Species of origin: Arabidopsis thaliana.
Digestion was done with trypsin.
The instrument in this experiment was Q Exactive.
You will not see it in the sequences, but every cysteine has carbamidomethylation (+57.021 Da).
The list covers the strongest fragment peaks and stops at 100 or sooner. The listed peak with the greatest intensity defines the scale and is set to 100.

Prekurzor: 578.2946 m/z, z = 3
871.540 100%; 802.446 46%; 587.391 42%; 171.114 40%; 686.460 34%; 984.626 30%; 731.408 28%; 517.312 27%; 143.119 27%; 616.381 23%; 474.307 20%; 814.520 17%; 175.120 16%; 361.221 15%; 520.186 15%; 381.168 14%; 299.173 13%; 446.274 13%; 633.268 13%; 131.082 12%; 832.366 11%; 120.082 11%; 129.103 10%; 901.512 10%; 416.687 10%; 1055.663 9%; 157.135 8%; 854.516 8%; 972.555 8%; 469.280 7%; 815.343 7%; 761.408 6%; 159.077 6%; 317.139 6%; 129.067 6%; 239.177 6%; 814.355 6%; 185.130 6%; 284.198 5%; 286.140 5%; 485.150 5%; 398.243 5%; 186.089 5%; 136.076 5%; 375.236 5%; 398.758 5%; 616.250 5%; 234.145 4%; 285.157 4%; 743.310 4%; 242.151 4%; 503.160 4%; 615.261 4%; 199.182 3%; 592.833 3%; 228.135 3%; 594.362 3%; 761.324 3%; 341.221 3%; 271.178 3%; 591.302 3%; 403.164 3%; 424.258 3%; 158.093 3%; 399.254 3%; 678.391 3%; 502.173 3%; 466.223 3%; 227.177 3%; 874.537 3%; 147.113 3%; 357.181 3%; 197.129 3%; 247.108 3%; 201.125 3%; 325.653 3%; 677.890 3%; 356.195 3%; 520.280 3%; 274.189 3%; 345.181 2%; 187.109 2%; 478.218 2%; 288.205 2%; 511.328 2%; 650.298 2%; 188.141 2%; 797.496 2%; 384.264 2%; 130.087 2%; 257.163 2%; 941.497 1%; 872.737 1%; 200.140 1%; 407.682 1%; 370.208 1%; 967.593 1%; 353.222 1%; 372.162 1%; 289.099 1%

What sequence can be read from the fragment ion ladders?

Charge 3+ and m/z 578.2946 put the neutral mass of the precursor at 1731.862 Da.

Beginning at water plus a proton (19.018), read the y ions from the C-terminus:
y1 175.120: +156.102 = R
y2 288.205: +113.085 = L/I
y3 375.236: +87.031 = S
y4 446.274: +71.038 = A
y5 517.312: +71.038 = A
y6 616.381: +99.069 = V
y7 731.408: +115.027 = D
y8 802.446: +71.038 = A
y9 901.512: +99.066 = V
y10 972.555: +71.043 = A
End of the y ladder to MH+: 760.31 = residues not identified by this step

b series read N-terminus first; origin at a proton (1.007):
b2 289.099: +288.092 = possibly C(+57.02) + Q (order not shown)
b(n) 520.186: +231.087 = possibly A + C(+57.02) (order not shown)
b(n) 633.268: +113.082 = L/I
b(n) 761.324: +128.056 = Q
b(n) 832.366: +71.042 = A

These steps get as far as <288.092><231.087>LQAVADVAASLR, leaving the gaps open. Any L could be I.

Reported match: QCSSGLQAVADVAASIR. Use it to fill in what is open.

- QC(cam): calculated 288.089, observed 288.092
- SSG: calculated 231.086, observed 231.087
Its calculated mass is 1731.857 Da, and the precursor gives 1731.862.

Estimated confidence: 99%
Peak assignments:
* 802.45 = y8
* 731.41 = y7
* 517.31 = y5
* 616.38 = y6
* 175.12 = y1
* 520.19 = b5
* 299.17 = internal-GLQ
* 446.27 = y4
* 633.27 = b6
* 832.37 = b8
* 901.51 = y9
* 972.56 = y10
* 815.34 = b8-17
* 814.36 = b8-18
* 286.14 = internal-VAD
* 375.24 = y3
* 616.25 = b6-17
* 743.31 = b7-18
* 242.15 = internal-AVA
* 503.16 = b5-17
* 615.26 = b6-18
* 761.32 = b7
* 271.18 = y2-17
* 158.09 = y1-17
* 502.17 = b5-18
* 357.18 = internal-AVAD
* 345.18 = internal-SSGL
* 288.21 = y2
* 370.21 = internal-GLQA
* 289.10 = b2